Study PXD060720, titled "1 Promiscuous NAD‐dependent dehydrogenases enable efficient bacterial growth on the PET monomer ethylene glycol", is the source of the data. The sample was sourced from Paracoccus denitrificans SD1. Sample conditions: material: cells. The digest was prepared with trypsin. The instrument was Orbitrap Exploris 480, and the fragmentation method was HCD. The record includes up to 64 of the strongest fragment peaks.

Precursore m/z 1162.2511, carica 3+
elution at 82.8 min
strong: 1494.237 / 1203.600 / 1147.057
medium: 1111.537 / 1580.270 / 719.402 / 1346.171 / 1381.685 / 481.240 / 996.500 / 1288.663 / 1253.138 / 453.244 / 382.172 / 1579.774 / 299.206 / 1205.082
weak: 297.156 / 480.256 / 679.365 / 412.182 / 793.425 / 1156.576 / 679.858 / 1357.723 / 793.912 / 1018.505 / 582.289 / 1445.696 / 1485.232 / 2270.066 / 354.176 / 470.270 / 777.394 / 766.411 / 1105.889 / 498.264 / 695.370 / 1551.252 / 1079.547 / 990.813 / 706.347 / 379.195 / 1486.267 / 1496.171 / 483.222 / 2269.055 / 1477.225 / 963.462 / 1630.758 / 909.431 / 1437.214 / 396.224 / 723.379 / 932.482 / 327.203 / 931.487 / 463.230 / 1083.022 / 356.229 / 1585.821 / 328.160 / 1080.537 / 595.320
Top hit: GLGVGNPQADAVLAGETSFDLDAAQRPDGSLTVSR, probability 0.99
Formula: C147H238N44O54
Calculated monoisotopic mass: 3483.7230 Da
Error: +2.4 ppm
Bonds covered: 18 of 34
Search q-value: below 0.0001
Source protein: Translocation and assembly module TamB C-terminal domain-containing protein (Pden_2678, A1B5H1)
Location: 948-982
Neutral mass: 3483.731 Da
Residues whose order the peaks leave open: G1-V4, T17-D20, L21-D22, Q25-R26, P27-D28, G29-R35
Peak labels: 297.16 = int PQA, 299.21 = a4, 327.20 = b4, 328.16 = int GVGN, 412.18 = int PQAD, 470.27 = a6, 480.26 = b6-H2O, 481.24 = b6-NH3, 483.22 = int PQADA, 498.26 = b6, 582.29 = int PQADAV, 595.32 = b7, 679.37 = y13++, 706.35 = b8-NH3, 719.40 = y7, 723.38 = b8, 777.39 = b9-NH3, 793.43 = y15++, 909.43 = b10, 931.49 = y9, 932.48 = y9 isotope, 963.46 = b11-NH3, 1018.51 = y19++, 1079.55 = b12, 1083.02 = y20++, 1111.54 = y21++, 1147.06 = y22++, 1156.58 = precursor-NH3+++, 1203.60 = y23++, 1253.14 = y24++, 1288.66 = y25++, 1346.17 = y26++, 1357.72 = y13, 1381.69 = y27++, 1437.21 = y28-NH3++, 1445.70 = y28++, 1485.23 = y29-H2O++, 1494.24 = y29++, 1551.25 = y30++, 1579.77 = y31++, 1580.27 = y31++ isotope, 1585.82 = y15, 2270.07 = b24